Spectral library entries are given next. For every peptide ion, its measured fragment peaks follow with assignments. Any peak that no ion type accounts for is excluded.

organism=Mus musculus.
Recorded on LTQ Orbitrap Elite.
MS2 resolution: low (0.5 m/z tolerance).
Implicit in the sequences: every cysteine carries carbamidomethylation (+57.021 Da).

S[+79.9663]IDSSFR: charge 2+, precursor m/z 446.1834
175.14 87 y1
183.06 206 b2-H3PO4
253.08 80 a2
281.05 175 b2
298.12 790 b3-H3PO4
322.14 217 y2
385.12 156 b4-H3PO4
409.13 239 y3
437.10 751 precursor-H2O++
472.09 60 b5-H3PO4
483.13 57 b4
496.22 989 y4
497.20 170 y4 M+1
593.19 78 y5-H2O
611.15 999 y5
612.17 213 y5 M+1
Chance of being right: 0.99